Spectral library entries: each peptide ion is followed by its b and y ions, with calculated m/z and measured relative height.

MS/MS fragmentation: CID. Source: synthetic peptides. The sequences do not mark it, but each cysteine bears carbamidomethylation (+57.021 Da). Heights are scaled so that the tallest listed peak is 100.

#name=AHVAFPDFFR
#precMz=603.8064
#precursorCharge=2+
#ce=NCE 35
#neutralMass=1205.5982
209.103 / 35.01 <b_2>
308.172 / 45.00 <b_3>
379.209 / 18.01 <b_4>
469.256 / 13.00 <y_3>
499.758 / 2.00 <y_8++>
526.277 / 38.99 <b_5>
568.288 / 14.00 <y_9++>
584.283 / 2.00 <y_4>
681.336 / 58.98 <y_5>
738.357 / 7.00 <b_7>
828.404 / 45.00 <y_6>
885.425 / 1.00 <b_8>
899.441 / 100.00 <y_7>
998.509 / 77.98 <y_8>
1032.494 / 1.00 <b_9>
END

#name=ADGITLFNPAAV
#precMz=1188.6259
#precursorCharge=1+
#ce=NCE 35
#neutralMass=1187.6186
357.177 / 6.00 <b_4>
471.256 / 8.00 <y_5>
618.325 / 8.00 <y_6>
718.377 / 17.00 <b_7>
832.420 / 79.98 <b_8>
929.473 / 3.00 <b_9>
1000.510 / 29.00 <b_10>
1071.547 / 100.00 <b_11>
1117.589 / 4.00 <y_11>
END

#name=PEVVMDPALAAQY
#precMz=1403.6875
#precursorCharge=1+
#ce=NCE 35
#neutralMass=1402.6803
425.239 / 4.00 <b_4>
452.214 / 2.00 <y_4>
556.280 / 6.00 <b_5>
565.298 / 3.00 <y_5>
671.307 / 52.00 <b_6>
733.388 / 87.99 <y_7>
768.360 / 1.00 <b_7>
839.397 / 23.00 <b_8>
848.415 / 13.00 <y_8>
952.481 / 64.01 <b_9>
979.455 / 9.00 <y_9>
1023.518 / 91.99 <b_10>
1078.524 / 5.00 <y_10>
1094.555 / 79.00 <b_11>
1177.592 / 3.00 <y_11>
1222.614 / 100.00 <b_12>
END

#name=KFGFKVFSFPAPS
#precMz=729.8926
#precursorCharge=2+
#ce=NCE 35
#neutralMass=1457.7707
274.140 / 1.00 <y_3>
276.171 / 2.00 <b_2>
371.193 / 25.00 <y_4>
427.750 / 4.00 <b_7++>
471.266 / 2.00 <b_8++>
480.261 / 5.00 <b_4>
518.261 / 12.00 <y_5>
544.800 / 3.00 <b_9++>
563.800 / 2.00 <y_10++>
593.326 / 14.00 <b_10++>
605.293 / 7.00 <y_6>
608.355 / 8.00 <b_5>
628.845 / 40.99 <b_11++>
665.845 / 6.00 <y_12++>
677.371 / 26.00 <b_12++>
707.424 / 24.00 <b_6>
752.361 / 6.00 <y_7>
851.430 / 6.00 <y_8>
854.492 / 15.00 <b_7>
941.524 / 12.00 <b_8>
979.525 / 20.00 <y_9>
1088.593 / 75.98 <b_9>
1126.593 / 8.00 <y_10>
1183.615 / 12.00 <y_11>
1185.646 / 6.00 <b_10>
1256.683 / 100.00 <b_11>
1330.683 / 18.99 <y_12>
END